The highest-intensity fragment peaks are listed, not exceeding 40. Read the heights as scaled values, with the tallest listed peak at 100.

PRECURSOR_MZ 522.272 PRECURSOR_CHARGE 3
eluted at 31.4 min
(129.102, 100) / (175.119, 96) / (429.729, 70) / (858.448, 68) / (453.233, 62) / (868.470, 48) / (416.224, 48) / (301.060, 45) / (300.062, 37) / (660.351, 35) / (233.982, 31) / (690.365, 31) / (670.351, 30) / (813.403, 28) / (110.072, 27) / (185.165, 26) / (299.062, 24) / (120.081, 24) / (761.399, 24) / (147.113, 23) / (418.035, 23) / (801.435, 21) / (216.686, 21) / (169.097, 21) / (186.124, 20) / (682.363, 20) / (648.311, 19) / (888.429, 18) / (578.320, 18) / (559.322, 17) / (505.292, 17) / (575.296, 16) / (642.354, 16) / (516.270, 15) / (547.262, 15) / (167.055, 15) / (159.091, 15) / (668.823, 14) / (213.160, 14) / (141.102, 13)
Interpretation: LRYNRSDIMPSGR
Assignment confidence: fairly high, 90%
Mods: none; Chemical formula: C65H109N23O20S; Intensity explained: 27%; Backbone bonds with an ion: 5 of 12; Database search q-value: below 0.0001; Protein: Pumilio homolog 2 (Pum2, Q80U58); Position in protein: 695-707; Measured neutral mass: 1563.794 Da
Peaks accounted for:
(129.102, 100) = none / (175.119, 96) = y1 / (429.729, 70) = none / (858.448, 68) = none / (453.233, 62) = b7^2 / (868.470, 48) = none / (416.224, 48) = y4 / (301.060, 45) = none / (300.062, 37) = none / (660.351, 35) = y6 / (233.982, 31) = none / (690.365, 31) = none / (670.351, 30) = none / (813.403, 28) = none / (110.072, 27) = none / (185.165, 26) = none / (299.062, 24) = none / (120.081, 24) = none / (761.399, 24) = none / (147.113, 23) = none / (418.035, 23) = none / (801.435, 21) = none / (216.686, 21) = none / (169.097, 21) = none / (186.124, 20) = none / (682.363, 20) = none / (648.311, 19) = y11^2 / (888.429, 18) = b7-NH3 / (578.320, 18) = none / (559.322, 17) = none / (505.292, 17) = none / (575.296, 16) = b9^2 / (642.354, 16) = none / (516.270, 15) = precursor-H2O^3 / (547.262, 15) = y5 / (167.055, 15) = none / (159.091, 15) = none / (668.823, 14) = none / (213.160, 14) = none / (141.102, 13) = none
Probably co-isolated: GKPAMGDVLR/2 at m/z 522.29, with b2 186.124, y5 559.322, y6 690.365, y7 761.399, y8 858.448

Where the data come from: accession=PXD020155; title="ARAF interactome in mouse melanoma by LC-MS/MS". The sample was prepared from Mus musculus. The sample: strain: NRAS-mutated mouse melanoma cells; material: cultured melanoma cells; medium: HAM F-12 with 10% fetal bovine serum; extract: anti-ARAF immunoprecipitation, on-bead tryptic digest. Digested with trypsin. Setup: Q Exactive HF-X, HCD.